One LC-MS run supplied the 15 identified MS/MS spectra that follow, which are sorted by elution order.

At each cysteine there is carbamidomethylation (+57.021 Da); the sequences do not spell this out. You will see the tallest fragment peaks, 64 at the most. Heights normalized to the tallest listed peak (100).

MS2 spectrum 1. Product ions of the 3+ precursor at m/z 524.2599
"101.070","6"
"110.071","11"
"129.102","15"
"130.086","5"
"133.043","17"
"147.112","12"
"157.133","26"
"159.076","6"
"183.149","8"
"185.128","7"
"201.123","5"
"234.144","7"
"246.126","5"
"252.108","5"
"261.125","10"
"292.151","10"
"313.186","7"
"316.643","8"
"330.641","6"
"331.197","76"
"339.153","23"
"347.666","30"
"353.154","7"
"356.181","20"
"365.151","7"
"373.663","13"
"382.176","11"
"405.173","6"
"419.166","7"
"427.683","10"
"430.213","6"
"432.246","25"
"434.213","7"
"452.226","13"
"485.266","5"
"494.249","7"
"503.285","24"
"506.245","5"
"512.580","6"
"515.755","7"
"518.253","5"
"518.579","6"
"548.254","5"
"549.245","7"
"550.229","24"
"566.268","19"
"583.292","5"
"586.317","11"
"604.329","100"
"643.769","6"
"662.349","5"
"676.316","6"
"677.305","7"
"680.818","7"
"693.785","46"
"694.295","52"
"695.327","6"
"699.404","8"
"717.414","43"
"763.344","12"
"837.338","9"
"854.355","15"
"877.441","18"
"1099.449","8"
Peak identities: Q immonium = 101.070, H immonium = 110.071, y1-H2O = 129.102, y1-NH3 = 130.086, C(cam) immonium = 133.043, y1 = 147.112, int(TV) = 201.123, y2 = 234.144, b2 = 252.108, y3-H2O = 313.186, y3 = 331.197, b6-NH3^2 = 339.153, b6^2 = 347.666, b3 = 353.154, b7-NH3^2 = 419.166, b7^2 = 427.683, y4 = 432.246, b4-H2O = 434.213, b4 = 452.226, y5-H2O = 485.266, y9-H2O^2 = 494.249, y5 = 503.285, parent-H2O^3 = 518.253, parent-NH3^3 = 518.579, b5-H2O = 548.254, b5-NH3 = 549.245, b5 = 566.268, y6-H2O = 586.317, y6 = 604.329, b6-H2O = 676.316, b6-NH3 = 677.305, y7-H2O = 699.404, y7 = 717.414, b7-NH3 = 837.338, b7 = 854.355, y8 = 877.441
Top hit: HNTVNQCLTATPSK
How sure: 0.99
Observed mass: 1569.758 Da

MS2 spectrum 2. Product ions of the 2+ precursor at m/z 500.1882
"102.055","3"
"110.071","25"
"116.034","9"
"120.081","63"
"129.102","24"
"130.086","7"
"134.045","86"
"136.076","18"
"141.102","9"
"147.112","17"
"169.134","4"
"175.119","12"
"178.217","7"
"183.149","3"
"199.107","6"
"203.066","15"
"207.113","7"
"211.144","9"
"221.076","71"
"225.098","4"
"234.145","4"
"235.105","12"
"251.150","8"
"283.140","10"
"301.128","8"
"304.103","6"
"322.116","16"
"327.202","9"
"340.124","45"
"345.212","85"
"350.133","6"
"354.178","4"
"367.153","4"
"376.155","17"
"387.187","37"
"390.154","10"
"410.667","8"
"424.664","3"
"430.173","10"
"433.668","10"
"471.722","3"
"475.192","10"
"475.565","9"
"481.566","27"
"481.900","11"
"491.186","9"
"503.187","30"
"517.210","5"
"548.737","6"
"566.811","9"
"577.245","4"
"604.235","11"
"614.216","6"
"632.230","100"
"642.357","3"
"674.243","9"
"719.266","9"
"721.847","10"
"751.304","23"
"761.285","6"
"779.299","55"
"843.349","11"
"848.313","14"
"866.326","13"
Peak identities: E immonium = 102.055, H immonium = 110.071, y1-H2O = 116.034, F immonium = 120.081, y1 = 134.045, Y immonium = 136.076, b2 = 203.066, int(FS-CO) = 207.113, y2 = 221.076, int(SH) = 225.098, int(FS) = 235.105, int(HY) = 301.128, b3-H2O = 322.116, b3 = 340.124, y3-H2O = 350.133, b6^2 = 390.154, b7-H2O^2 = 424.664, int(HYE) = 430.173, b7^2 = 433.668, a4 = 475.192, parent-H2O^2 = 491.186, b4 = 503.187, int(SHYE) = 517.210, int(HYEF) = 577.245, a5 = 604.235, b5-H2O = 614.216, b5 = 632.230, a6 = 751.304, b6-H2O = 761.285, b6 = 779.299, b7-H2O = 848.313, b7 = 866.326
Top hit: DSHYEFSD
How sure: 0.99
Observed mass: 998.362 Da

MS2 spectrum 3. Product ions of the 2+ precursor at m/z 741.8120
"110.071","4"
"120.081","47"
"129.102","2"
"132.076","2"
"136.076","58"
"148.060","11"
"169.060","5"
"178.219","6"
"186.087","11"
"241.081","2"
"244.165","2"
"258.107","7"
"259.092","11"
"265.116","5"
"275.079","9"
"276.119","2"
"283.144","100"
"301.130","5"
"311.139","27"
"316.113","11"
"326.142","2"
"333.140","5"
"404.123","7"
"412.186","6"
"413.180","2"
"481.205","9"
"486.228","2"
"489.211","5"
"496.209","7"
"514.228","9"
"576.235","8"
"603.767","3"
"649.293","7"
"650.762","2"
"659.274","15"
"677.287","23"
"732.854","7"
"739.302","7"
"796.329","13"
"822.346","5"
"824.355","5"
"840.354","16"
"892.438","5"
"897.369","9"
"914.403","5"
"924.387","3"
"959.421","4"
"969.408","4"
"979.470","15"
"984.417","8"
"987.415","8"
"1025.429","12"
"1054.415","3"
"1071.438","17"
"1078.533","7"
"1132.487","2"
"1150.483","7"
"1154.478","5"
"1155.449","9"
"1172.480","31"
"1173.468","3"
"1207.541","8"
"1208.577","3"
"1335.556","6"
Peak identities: H immonium = 110.071, F immonium = 120.081, Y immonium = 136.076, y1 = 148.060, int(GQ) = 186.087, y2-H2O = 258.107, y2-NH3 = 259.092, int(YT) = 265.116, y2 = 276.119, a2 = 283.144, int(HY) = 301.130, b2 = 311.139, y3-NH3 = 316.113, int(STH) = 326.142, y3 = 333.140, b3 = 412.186, int(SSTH) = 413.180, b4-H2O = 481.205, int(STHY) = 489.211, y4 = 496.209, y5 = 659.274, y6 = 796.329, b7 = 824.355, y7 = 897.369, a8 = 959.421, b8-H2O = 969.408, y8 = 984.417, b8 = 987.415, y9-NH3 = 1054.415, y9 = 1071.438, b9-H2O = 1132.487, b9 = 1150.483, y10-H2O = 1154.478, y10-NH3 = 1155.449, y10 = 1172.480, y10 13C = 1173.468, b11 = 1335.556
Top hit: FYTSSTHYYGQE
How sure: 0.99
Observed mass: 1481.609 Da

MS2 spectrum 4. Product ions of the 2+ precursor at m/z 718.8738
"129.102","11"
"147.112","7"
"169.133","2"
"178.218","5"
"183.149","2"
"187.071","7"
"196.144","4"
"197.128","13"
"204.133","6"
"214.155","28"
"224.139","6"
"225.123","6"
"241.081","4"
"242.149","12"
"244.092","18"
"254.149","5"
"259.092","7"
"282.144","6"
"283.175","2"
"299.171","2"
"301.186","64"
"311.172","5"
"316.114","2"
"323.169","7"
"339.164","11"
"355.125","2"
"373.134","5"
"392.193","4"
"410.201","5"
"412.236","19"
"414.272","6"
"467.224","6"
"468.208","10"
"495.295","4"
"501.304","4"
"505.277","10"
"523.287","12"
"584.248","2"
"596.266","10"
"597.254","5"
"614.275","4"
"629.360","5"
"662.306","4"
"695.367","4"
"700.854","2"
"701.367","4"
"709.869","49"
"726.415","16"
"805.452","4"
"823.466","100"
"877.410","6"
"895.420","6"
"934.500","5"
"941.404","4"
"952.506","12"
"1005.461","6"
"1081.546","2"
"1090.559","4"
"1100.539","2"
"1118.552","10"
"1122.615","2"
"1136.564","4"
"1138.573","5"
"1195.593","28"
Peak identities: y1-H2O = 129.102, y1 = 147.112, int(GE) = 187.071, y2 = 204.133, a2 = 214.155, b2-H2O = 224.139, b2-NH3 = 225.123, int(EE-H2O) = 241.081, b2 = 242.149, int(GGE) = 244.092, int(EE) = 259.092, b3-NH3 = 282.144, y3-H2O = 283.175, b3 = 299.171, y3 = 301.186, int(GEE) = 316.114, int(PPGA) = 323.169, b4-NH3 = 339.164, int(GGEE) = 373.134, int(PPGAS) = 410.201, y9^2 = 412.236, y4 = 414.272, b5-H2O = 467.224, b5-NH3 = 468.208, y5 = 501.304, int(PPGASL) = 523.287, b6-H2O = 596.266, b6-NH3 = 597.254, b6 = 614.275, y7 = 629.360, parent-H2O^2 = 709.869, y8 = 726.415, y9-H2O = 805.452, y9 = 823.466, y10-H2O = 934.500, y10 = 952.506, b11-H2O = 1005.461, y11 = 1081.546, b12-H2O = 1118.552, b12 = 1136.564, y12 = 1138.573, y13 = 1195.593
Top hit: QLGGEEPPGASLPGK
How sure: 0.99
Observed mass: 1435.733 Da

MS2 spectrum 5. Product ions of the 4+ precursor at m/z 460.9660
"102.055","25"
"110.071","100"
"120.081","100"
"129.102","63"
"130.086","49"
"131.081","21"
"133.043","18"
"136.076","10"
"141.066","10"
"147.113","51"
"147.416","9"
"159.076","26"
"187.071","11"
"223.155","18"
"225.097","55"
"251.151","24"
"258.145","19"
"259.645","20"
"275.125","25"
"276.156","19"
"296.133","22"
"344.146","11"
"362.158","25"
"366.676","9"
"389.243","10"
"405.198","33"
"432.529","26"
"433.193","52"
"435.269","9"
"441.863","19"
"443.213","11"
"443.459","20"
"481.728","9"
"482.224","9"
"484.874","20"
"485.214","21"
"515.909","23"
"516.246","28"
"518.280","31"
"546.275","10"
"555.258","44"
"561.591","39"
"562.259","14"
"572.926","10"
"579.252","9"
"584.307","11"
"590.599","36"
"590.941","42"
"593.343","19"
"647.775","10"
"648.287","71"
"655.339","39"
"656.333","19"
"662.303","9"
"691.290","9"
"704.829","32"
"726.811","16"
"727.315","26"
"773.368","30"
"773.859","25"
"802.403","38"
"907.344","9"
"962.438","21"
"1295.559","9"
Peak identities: E immonium = 102.055, H immonium = 110.071, F immonium = 120.081, y1-H2O = 129.102, y1-NH3 = 130.086, a2 = 131.081, C(cam) immonium = 133.043, b2-H2O = 141.066, y1 = 147.113, b2 = 159.076, int(GE) = 187.071, int(HI-CO) = 223.155, int(SH) = 225.097, int(HI) = 251.151, y2-H2O = 258.145, y4^2 = 259.645, int(HH) = 275.125, y2 = 276.156, b3 = 296.133, int(SHH-H2O) = 344.146, int(SHH) = 362.158, b7^2 = 366.676, y3 = 389.243, a4 = 405.198, y10^3 = 432.529, b4 = 433.193, b11^3 = 441.863, y7^2 = 481.728, y7^2 13C = 482.224, b12^3 = 484.874, b12^3 13C = 485.214, y12^3 = 515.909, y12^3 13C = 516.246, y4 = 518.280, b5 = 546.275, y8^2 = 555.258, y13^3 = 561.591, y14^3 = 590.599, y14^3 13C = 590.941, y10^2 = 648.287, y5 = 655.339, y5 13C = 656.333, y11^2 = 704.829, b12^2 = 726.811, b12^2 13C = 727.315, y12^2 = 773.368, y12^2 13C = 773.859, y6 = 802.403, y7 = 962.438, y10 = 1295.559
Top hit: ASHHIGEFCFHEIEK
How sure: 0.99
Observed mass: 1839.835 Da

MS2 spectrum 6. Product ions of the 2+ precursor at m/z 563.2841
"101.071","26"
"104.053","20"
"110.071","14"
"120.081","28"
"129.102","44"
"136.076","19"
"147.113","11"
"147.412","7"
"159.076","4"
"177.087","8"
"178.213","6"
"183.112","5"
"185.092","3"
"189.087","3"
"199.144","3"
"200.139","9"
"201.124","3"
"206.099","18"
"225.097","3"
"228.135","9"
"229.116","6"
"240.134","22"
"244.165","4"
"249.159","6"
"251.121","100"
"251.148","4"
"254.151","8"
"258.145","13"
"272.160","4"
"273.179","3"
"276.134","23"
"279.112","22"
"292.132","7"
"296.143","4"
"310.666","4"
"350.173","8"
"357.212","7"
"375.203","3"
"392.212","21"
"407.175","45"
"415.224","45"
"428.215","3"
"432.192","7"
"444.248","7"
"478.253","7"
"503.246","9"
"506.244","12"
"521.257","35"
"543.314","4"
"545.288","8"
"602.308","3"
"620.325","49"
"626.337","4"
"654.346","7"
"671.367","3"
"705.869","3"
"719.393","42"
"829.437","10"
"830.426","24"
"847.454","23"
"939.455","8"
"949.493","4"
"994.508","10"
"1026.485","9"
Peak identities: Q immonium = 101.071, M immonium = 104.053, F immonium = 120.081, y2-H2O = 159.076, y2 = 177.087, int(ST) = 189.087, int(VV) = 199.144, int(QV-CO) = 200.139, int(VE-CO) = 201.124, int(QV) = 228.135, int(VE) = 229.116, int(EK-H2O) = 240.134, a2 = 251.121, int(EK) = 258.145, int(FQ) = 276.134, b2 = 279.112, y6^2 = 310.666, int(VEK) = 357.212, int(FQV) = 375.203, y4 = 392.212, b3 = 407.175, y8-H2O^2 = 415.224, int(VEKS) = 444.248, a4 = 478.253, y5-H2O = 503.246, b4 = 506.244, y5 = 521.257, y6-H2O = 602.308, y6 = 620.325, y7 = 719.393, y8-H2O = 829.437, y8-NH3 = 830.426, y8 = 847.454
Top hit: MFQVVEKSTG
How sure: 0.99
Observed mass: 1124.554 Da

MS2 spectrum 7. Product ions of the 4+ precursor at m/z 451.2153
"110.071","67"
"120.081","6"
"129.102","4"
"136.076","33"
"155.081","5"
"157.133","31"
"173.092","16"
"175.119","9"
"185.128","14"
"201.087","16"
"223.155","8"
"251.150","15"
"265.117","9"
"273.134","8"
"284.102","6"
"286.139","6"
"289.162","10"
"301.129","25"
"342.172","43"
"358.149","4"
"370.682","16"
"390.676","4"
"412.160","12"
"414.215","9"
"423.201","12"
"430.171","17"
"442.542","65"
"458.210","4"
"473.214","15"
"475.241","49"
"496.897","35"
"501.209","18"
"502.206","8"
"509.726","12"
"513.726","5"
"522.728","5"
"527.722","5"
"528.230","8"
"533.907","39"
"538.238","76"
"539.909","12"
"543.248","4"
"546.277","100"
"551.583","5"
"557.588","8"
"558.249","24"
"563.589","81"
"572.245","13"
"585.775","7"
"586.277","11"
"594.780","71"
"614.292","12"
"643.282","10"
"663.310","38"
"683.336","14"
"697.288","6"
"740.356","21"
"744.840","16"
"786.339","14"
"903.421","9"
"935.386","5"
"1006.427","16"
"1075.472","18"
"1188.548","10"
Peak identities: H immonium = 110.071, Y immonium = 136.076, a2 = 157.133, int(AE-CO) = 173.092, y1 = 175.119, b2 = 185.128, int(AE) = 201.087, int(HL-CO) = 223.155, int(HL) = 251.150, int(YH-CO) = 273.134, int(LGD) = 286.139, y2 = 289.162, int(YH) = 301.129, y5^2 = 342.172, int(YGH) = 358.149, y6^2 = 370.682, int(EYH-H2O) = 412.160, int(YHL) = 414.215, int(HLGD) = 423.201, int(EYH) = 430.171, y11^3 = 442.542, y3-NH3 = 458.210, y3 = 475.241, y12^3 = 496.897, y8-NH3^2 = 501.209, y8^2 = 509.726, y9^2 = 538.238, y13^3 = 539.909, b14^3 = 543.248, y4 = 546.277, y14^3 = 563.589, y10-H2O^2 = 585.775, y10^2 = 594.780, b5 = 614.292, y11^2 = 663.310, y5 = 683.336, y6 = 740.356, y12^2 = 744.840, y7 = 903.421, y9 = 1075.472, y10 = 1188.548
Top hit: LAEYHLGDYGHAWNR
How sure: 0.99
Observed mass: 1800.832 Da

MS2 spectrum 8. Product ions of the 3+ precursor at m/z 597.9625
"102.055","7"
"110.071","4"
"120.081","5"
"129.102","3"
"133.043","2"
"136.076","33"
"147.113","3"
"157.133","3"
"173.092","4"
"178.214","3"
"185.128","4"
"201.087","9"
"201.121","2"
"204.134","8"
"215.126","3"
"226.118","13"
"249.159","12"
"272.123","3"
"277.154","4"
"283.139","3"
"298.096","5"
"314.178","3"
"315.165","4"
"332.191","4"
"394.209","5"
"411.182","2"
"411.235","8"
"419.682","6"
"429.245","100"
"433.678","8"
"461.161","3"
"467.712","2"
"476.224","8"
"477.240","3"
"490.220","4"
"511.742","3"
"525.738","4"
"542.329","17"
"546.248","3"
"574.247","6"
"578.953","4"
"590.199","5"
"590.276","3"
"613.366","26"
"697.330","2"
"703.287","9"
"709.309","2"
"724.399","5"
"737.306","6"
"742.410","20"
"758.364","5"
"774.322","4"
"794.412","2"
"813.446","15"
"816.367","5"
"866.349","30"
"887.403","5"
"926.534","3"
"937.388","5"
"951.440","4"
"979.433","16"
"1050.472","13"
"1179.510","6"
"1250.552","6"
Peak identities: E immonium = 102.055, H immonium = 110.071, y1-H2O = 129.102, C(cam) immonium = 133.043, Y immonium = 136.076, y1 = 147.113, int(LA-CO) = 157.133, int(AE-CO) = 173.092, int(LA) = 185.128, int(AE) = 201.087, y2 = 204.134, y4^2 = 215.126, int(PQ) = 226.118, a2 = 249.159, int(AEA) = 272.123, b2 = 277.154, int(PQG) = 283.139, int(CH) = 298.096, y3-H2O = 314.178, y3-NH3 = 315.165, y3 = 332.191, int(LCH) = 411.182, y4-H2O = 411.235, y4 = 429.245, b6^2 = 433.678, int(CHY) = 461.161, int(YELA) = 477.240, b7^2 = 490.220, b8^2 = 525.738, y5 = 542.329, a4 = 546.248, b4 = 574.247, int(CHYE) = 590.199, y6 = 613.366, a5 = 709.309, y7-H2O = 724.399, b5 = 737.306, y7 = 742.410, y13^2 = 758.364, y8 = 813.446, b6 = 866.349, y9 = 926.534, a7 = 951.440, b7 = 979.433, b8 = 1050.472, b9 = 1179.510, b10 = 1250.552
Top hit: YLCHYELAEALPQGK
How sure: 0.99
Observed mass: 1790.866 Da

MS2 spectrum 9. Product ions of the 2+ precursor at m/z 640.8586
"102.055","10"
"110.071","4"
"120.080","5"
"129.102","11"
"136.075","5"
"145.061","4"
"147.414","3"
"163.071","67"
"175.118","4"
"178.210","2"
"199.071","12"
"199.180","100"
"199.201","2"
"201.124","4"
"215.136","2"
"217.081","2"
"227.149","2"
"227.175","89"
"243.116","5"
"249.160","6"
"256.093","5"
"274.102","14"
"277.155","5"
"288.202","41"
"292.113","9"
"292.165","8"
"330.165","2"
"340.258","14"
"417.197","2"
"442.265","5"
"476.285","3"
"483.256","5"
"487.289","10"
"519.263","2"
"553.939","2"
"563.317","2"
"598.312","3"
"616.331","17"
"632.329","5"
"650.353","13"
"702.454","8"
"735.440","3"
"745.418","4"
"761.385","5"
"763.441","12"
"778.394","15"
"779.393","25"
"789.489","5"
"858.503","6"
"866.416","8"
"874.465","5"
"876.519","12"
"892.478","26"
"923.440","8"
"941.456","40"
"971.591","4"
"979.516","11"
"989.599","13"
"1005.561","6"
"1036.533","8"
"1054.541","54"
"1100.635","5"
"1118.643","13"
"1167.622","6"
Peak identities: E immonium = 102.055, Y immonium = 136.075, y2-H2O = 145.061, y2 = 163.071, int(ES-H2O) = 199.071, a2 = 199.180, int(SL) = 201.124, int(ES) = 217.081, b2 = 227.175, int(IY-CO) = 249.160, y3-H2O = 274.102, int(IY) = 277.155, y3 = 292.113, int(YK) = 292.165, int(SLE) = 330.165, b3 = 340.258, int(SSLE) = 417.197, int(IYKA) = 476.285, y10-NH3^2 = 519.263, b6 = 702.454, y8 = 778.394, b7 = 789.489, b8-H2O = 858.503, b8 = 876.519, y9-H2O = 923.440, y9 = 941.456, b9-H2O = 971.591, b9 = 989.599, y10-H2O = 1036.533, y10 = 1054.541, b10-H2O = 1100.635, b10 = 1118.643, y11 = 1167.622
Top hit: LLIYKASSLESG
How sure: 0.99
Observed mass: 1279.703 Da

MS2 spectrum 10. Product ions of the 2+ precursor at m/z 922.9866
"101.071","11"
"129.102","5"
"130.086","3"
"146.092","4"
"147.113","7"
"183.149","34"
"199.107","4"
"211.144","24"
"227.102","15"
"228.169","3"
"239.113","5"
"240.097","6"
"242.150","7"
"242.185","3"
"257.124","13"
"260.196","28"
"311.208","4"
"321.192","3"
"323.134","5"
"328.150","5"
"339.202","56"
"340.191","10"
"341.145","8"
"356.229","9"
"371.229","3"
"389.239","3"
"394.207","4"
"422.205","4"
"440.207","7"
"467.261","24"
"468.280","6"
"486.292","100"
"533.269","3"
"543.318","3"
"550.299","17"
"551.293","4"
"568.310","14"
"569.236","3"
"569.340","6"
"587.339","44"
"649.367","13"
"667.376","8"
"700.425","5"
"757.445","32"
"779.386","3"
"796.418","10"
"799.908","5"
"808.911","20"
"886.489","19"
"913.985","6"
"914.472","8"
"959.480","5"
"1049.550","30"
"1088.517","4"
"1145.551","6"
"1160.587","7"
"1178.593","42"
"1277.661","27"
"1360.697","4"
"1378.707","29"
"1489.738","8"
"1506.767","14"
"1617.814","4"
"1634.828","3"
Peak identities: Q immonium = 101.071, y1-H2O = 129.102, y1-NH3 = 130.086, y1 = 147.113, a2 = 183.149, int(TP) = 199.107, b2 = 211.144, int(PE) = 227.102, int(LQ) = 242.150, y2-H2O = 242.185, int(QQ) = 257.124, y2 = 260.196, a3 = 311.208, b3-H2O = 321.192, int(TPE) = 328.150, b3 = 339.202, int(PEL) = 340.191, y3-H2O = 371.229, y3 = 389.239, b4 = 467.261, y4-H2O = 468.280, y4 = 486.292, b5-H2O = 550.299, b5-H2O 13C = 551.293, b5 = 568.310, y5 = 587.339, b6-H2O = 649.367, b6 = 667.376, y6 = 700.425, y7 = 757.445, b7-NH3 = 779.386, b7 = 796.418, y14-H2O^2 = 808.911, y8 = 886.489, parent-H2O^2 = 913.985, parent-NH3^2 = 914.472, b8 = 959.480, y9 = 1049.550, b9 = 1088.517, b10 = 1145.551, y10-H2O = 1160.587, y10 = 1178.593, y11 = 1277.661, y12-H2O = 1360.697, y12 = 1378.707, y13-NH3 = 1489.738, y13 = 1506.767, y14 = 1634.828
Top hit: PLQQTVEYEGITPELK
How sure: 0.99
Observed mass: 1843.959 Da

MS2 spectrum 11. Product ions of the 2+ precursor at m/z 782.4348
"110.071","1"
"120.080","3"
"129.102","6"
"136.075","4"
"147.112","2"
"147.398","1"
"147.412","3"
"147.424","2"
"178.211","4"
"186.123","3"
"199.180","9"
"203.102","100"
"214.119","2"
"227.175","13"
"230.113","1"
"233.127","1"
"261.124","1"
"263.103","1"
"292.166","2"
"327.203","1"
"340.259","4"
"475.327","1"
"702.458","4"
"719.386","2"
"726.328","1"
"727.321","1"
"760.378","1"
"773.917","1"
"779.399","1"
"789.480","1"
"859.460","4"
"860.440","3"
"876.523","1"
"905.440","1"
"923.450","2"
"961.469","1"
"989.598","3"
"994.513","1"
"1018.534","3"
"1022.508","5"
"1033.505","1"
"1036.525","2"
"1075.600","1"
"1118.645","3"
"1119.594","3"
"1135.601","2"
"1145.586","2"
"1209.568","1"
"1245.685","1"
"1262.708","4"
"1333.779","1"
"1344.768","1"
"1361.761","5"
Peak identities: Y immonium = 136.075, a2 = 199.180, y2 = 203.102, b2 = 227.175, int(YK) = 292.166, b3 = 340.259, b6 = 702.458, parent-NH3^2 = 773.917, b7 = 789.480, b8 = 876.523, b9 = 989.598, b10 = 1118.645, b12-NH3 = 1245.685, b12 = 1262.708, a13 = 1333.779, b13-NH3 = 1344.768, b13 = 1361.761
Top hit: LLIYKASSLESGVPS
How sure: 0.99
Observed mass: 1562.855 Da

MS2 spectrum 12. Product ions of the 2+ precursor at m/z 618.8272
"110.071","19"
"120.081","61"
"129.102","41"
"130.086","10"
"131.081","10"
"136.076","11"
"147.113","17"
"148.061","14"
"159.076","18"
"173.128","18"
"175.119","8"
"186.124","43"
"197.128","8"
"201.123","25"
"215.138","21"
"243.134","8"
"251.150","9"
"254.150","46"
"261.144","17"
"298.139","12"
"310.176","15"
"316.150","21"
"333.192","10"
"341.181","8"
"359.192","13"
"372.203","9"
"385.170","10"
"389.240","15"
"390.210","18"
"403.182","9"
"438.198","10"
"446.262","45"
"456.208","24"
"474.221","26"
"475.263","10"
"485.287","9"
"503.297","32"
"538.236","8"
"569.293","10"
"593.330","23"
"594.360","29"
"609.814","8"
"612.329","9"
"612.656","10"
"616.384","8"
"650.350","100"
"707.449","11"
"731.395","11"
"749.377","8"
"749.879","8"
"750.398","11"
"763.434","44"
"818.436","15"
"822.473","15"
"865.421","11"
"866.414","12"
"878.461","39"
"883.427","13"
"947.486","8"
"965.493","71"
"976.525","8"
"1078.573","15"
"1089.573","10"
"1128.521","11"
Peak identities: F immonium = 120.081, a2 = 131.081, y1 = 148.061, b2 = 159.076, int(SL-CO) = 173.128, int(GK) = 186.124, int(SL) = 201.123, y2-H2O = 243.134, b3-H2O = 254.150, y2 = 261.144, int(LSD-H2O) = 298.139, int(LSD) = 316.150, int(FGK) = 333.192, b4-H2O = 341.181, b4 = 359.192, y3 = 389.240, int(GFGK) = 390.210, int(SLSD) = 403.182, y4 = 446.262, b5-H2O = 456.208, b5 = 474.221, b6-H2O = 569.293, y5 = 593.330, parent-H2O^2 = 609.814, y6 = 650.350, y7 = 763.434, y8 = 878.461, y9-H2O = 947.486, y9 = 965.493, y10 = 1078.573
Top hit: ASLSDIGFGKLE
How sure: 0.99
Observed mass: 1235.640 Da

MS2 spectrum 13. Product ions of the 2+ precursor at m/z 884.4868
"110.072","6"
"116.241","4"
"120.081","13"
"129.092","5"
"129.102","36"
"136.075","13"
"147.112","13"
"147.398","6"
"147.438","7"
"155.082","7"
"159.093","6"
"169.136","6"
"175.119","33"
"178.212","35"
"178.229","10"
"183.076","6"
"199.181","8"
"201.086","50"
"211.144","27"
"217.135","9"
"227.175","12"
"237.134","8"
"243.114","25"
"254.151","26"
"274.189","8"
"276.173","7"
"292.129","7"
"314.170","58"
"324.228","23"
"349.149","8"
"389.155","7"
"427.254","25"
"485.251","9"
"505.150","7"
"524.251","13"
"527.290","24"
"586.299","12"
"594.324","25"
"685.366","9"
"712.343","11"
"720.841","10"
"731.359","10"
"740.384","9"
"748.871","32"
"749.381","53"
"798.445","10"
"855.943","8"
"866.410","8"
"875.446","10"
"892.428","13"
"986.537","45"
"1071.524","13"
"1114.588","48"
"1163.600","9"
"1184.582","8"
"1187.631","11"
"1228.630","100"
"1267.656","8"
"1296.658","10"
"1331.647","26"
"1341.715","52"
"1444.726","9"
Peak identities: F immonium = 120.081, Y immonium = 136.075, y1 = 175.119, b2-H2O = 183.076, int(IL-CO) = 199.181, b2 = 201.086, int(IL) = 227.175, b3 = 314.170, b4 = 427.254, y3 = 485.251, y4 = 586.299, y5 = 685.366, y6 = 798.445, y8 = 986.537, y9 = 1114.588, y10 = 1228.630, y11 = 1341.715
Top hit: EAILLNQTSLVTYFR
How sure: 0.99
Observed mass: 1766.959 Da

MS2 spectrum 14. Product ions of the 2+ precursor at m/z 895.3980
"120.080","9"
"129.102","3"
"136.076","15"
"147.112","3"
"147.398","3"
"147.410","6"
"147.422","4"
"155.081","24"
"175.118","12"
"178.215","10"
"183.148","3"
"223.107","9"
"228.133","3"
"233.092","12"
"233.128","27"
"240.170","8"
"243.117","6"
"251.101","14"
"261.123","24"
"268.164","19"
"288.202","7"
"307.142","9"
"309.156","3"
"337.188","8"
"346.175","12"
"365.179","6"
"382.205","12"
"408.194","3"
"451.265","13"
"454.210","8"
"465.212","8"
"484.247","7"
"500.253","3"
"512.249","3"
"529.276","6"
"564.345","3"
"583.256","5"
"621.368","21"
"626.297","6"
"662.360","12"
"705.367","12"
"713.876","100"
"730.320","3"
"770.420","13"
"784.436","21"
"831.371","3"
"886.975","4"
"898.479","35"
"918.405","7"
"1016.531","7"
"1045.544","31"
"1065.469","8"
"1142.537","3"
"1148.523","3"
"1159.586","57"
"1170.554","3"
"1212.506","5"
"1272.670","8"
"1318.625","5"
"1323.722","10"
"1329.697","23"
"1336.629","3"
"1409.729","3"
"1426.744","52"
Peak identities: F immonium = 120.080, y1-H2O = 129.102, Y immonium = 136.076, y1 = 147.112, a2 = 233.128, b2-H2O = 243.117, b2 = 261.123, y2 = 307.142, b3 = 408.194, y3 = 454.210, b4 = 465.212, y4 = 583.256, y5 = 730.320, y6 = 831.371, y7 = 918.405, y8 = 1065.469, y9 = 1212.506, y11-CH4SO = 1318.625
Top hit: PYFGIM[+15.9949]FSTFEFCK
How sure: 0.99
Observed mass: 1788.781 Da

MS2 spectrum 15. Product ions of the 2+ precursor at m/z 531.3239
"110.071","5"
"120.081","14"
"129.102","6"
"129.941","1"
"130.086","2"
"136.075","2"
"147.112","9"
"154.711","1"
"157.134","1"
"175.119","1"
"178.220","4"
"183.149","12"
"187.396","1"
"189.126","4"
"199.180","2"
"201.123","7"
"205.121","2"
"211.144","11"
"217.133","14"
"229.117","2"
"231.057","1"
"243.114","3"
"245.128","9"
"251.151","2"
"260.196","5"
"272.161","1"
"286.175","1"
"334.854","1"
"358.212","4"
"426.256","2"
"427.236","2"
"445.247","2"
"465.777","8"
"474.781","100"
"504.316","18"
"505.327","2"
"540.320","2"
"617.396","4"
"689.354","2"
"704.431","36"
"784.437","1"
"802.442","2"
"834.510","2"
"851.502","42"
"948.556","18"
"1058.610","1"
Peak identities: F immonium = 120.081, y1-H2O = 129.102, y1-NH3 = 130.086, y1 = 147.112, a2 = 183.149, int(SL) = 201.123, b2 = 211.144, int(PF-CO) = 217.133, int(PF) = 245.128, y2 = 260.196, b3 = 358.212, y7^2 = 426.256, b4-H2O = 427.236, b4 = 445.247, y8-H2O^2 = 465.777, y8^2 = 474.781, y4 = 504.316, y4 13C = 505.327, b5-H2O = 540.320, y5 = 617.396, y6 = 704.431, b7-H2O = 784.437, b7 = 802.442, y7 = 851.502, y8 = 948.556
Top hit: LPFSLPFLK
How sure: 0.99
Observed mass: 1060.633 Da

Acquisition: Recorded for this sample: run type: standard; material: synthetic tryptic peptide pool. Instrument: Orbitrap Fusion ETD, HCD. These are synthetic peptides, not a digest.